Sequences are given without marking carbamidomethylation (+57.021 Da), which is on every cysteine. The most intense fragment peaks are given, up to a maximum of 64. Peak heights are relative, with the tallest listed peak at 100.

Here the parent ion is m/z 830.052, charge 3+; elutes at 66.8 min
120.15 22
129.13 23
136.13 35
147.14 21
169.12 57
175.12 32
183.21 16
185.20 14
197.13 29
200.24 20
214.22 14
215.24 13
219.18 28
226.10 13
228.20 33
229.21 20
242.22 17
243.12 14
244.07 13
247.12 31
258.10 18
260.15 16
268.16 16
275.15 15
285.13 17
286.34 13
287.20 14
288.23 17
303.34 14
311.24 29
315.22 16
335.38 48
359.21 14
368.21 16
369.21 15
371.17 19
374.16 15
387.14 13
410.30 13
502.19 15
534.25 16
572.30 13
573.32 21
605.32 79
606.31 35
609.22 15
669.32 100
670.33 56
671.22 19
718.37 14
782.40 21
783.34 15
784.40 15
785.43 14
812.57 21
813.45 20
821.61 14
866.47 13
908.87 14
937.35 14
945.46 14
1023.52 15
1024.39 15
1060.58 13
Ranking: {"AGLPVNGPCEM(ox)SAQDYLPHM(ox)LR": "99%"}
Elemental formula: C105H166N30O34S3; Monoisotopic mass: 2487.1345 Da; Matched intensity: 32%; Cleavages seen: 11 of 21; Order taken from the database: A1-G2, P4-G7, P8-C9, E10-Q14, H19-M20
Identified fragments:
120.15 22 unknown
129.13 23 b2
136.13 35 Y immonium
147.14 21 unknown
169.12 57 unknown
175.12 32 y1
183.21 16 unknown
185.20 14 unknown
197.13 29 unknown
200.24 20 unknown
214.22 14 a3
215.24 13 unknown
219.18 28 unknown
226.10 13 unknown
228.20 33 unknown
229.21 20 unknown
242.22 17 b3
243.12 14 unknown
244.07 13 unknown
247.12 31 unknown
258.10 18 unknown
260.15 16 unknown
268.16 16 unknown
275.15 15 unknown
285.13 17 unknown
286.34 13 unknown
287.20 14 unknown
288.23 17 y2
303.34 14 unknown
311.24 29 unknown
315.22 16 unknown
335.38 48 y5²⁺
359.21 14 unknown
368.21 16 unknown
369.21 15 unknown
371.17 19 unknown
374.16 15 unknown
387.14 13 unknown
410.30 13 unknown
502.19 15 unknown
534.25 16 b6-H2O
572.30 13 y4
573.32 21 unknown
605.32 79 unknown
606.31 35 unknown
609.22 15 b7
669.32 100 y5
670.33 56 y5+i
671.22 19 unknown
718.37 14 unknown
782.40 21 y6
783.34 15 unknown
784.40 15 unknown
785.43 14 unknown
812.57 21 unknown
813.45 20 unknown
821.61 14 unknown
866.47 13 b9
908.87 14 unknown
937.35 14 unknown
945.46 14 y7
1023.52 15 unknown
1024.39 15 unknown
1060.58 13 y8

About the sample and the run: Sample from Salmonella phage SPN3US. Recorded for this sample: material: cells; medium: M9CA medium with glucose. Enzymatic digestion was performed using trypsin. Run on Orbitrap Fusion Lumos. Fragment m/z values are accurate only to about 0.5.